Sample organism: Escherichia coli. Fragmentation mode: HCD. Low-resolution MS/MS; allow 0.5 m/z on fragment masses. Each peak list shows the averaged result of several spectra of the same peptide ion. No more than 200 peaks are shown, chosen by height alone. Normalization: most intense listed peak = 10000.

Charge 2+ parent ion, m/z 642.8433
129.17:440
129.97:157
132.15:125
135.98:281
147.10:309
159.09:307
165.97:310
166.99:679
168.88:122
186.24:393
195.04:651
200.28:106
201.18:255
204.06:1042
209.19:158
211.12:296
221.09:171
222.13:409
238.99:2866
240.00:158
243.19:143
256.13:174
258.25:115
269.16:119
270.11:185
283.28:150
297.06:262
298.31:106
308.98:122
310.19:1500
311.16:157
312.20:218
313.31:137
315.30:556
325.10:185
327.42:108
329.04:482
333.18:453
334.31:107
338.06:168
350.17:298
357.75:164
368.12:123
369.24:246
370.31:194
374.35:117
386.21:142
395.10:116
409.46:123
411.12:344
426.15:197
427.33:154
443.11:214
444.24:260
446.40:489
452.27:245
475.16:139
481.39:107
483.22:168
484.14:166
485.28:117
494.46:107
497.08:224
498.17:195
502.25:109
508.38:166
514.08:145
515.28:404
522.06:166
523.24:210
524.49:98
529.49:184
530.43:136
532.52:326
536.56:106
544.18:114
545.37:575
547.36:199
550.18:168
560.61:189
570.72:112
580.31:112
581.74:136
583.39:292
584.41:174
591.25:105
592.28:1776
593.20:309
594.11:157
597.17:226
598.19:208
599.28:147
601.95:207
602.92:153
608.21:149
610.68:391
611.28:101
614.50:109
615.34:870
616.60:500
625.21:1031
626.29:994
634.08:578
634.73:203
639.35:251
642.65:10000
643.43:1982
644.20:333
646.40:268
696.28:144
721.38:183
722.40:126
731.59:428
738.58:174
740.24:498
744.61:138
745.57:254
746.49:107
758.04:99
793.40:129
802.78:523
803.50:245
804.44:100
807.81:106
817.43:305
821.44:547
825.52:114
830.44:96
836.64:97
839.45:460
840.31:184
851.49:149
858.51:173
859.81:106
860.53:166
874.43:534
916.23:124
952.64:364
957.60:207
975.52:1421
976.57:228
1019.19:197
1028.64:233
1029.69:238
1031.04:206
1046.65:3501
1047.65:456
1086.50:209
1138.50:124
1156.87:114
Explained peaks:
147.10: y1 +K
204.06: y2 +G
333.18: y3 +E
446.40: y4 +L
545.37: y5 +V
646.40: y6 +T
874.43: y8 +EV
975.52: y9 +T
1046.65: y10 +A
592.28: y11²⁺ +H
238.99: b2 +TH
310.19: b3 +A
411.12: b4 +T
639.35: b6 +EV
740.24: b7 +T
839.45: b8 +V
952.64: b9 +L
1138.50: b11 +EG
129.17: y1-H2O
186.24: y2-H2O
221.09: b2-H2O
821.44: b8-H2O
211.12: a2
634.08: precursor-H2O²⁺
840.31: b8 isotope
976.57: y9 isotope
1047.65: y10 isotope
Plausible peptides:
- THATEVTVLEGK - firm, 99%
Modified residues: none | Chemical formula: C55H93N15O20 | Calculated monoisotopic mass: 1283.6721 Da | Intensity explained: 34% | Backbone bonds with an ion: 10 of 11 | Protein: FAD:protein FMN transferase (apbE, P0AB85) | Location: 29-40 | Taxon: Escherichia coli | Stretches of unproven order: E5-V6